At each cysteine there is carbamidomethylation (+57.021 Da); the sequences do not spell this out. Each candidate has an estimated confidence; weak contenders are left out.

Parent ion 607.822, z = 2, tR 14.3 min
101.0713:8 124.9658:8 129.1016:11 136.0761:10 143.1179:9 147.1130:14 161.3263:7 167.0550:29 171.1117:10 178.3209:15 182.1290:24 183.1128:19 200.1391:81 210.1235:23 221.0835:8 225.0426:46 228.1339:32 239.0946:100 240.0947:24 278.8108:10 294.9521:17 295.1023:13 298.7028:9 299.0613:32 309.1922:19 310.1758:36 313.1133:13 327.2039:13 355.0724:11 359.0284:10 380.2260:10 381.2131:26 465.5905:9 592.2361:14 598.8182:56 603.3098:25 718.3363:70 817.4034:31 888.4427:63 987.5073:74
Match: QVVAVDAEQQK - 0.99
Modified residues: none
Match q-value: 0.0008
Measured neutral mass: 1213.629 Da
Fragment ions:
101.0713 8 a(1)
124.9658 8 ?
129.1016 11 y(1)-H2O
136.0761 10 ?
143.1179 9 int(VA-CO)
147.1130 14 y(1)
161.3263 7 ?
167.0550 29 ?
171.1117 10 int(VA)
178.3209 15 ?
182.1290 24 ?
183.1128 19 ?
200.1391 81 a(2)
210.1235 23 b(2)-H2O
221.0835 8 ?
225.0426 46 ?
228.1339 32 b(2)
239.0946 100 ?
240.0947 24 ?
278.8108 10 ?
294.9521 17 ?
295.1023 13 ?
298.7028 9 ?
299.0613 32 ?
309.1922 19 b(3)-H2O
310.1758 36 b(3)-NH3
313.1133 13 ?
327.2039 13 b(3)
355.0724 11 ?
359.0284 10 ?
380.2260 10 b(4)-H2O
381.2131 26 b(4)-NH3
465.5905 9 ?
592.2361 14 ?
598.8182 56 p-H2O++
603.3098 25 y(5)
718.3363 70 y(6)
817.4034 31 y(7)
888.4427 63 y(8)
987.5073 74 y(9)

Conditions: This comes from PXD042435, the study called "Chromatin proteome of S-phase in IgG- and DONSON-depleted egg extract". Sample origin: Xenopus laevis. Chromatin isolated, run 1 cm on 5-20% gradient gel, cut into 10 bands, in-gel trypsin digestion, nano LC-MS/MS 30 min gradient on Orbitrap Fusion Lumos, data-dependent acquisition. Experimental condition: material: egg extract replicating chromatin; fraction: band 02. enzyme=trypsin. Source instrument: Orbitrap Fusion Lumos.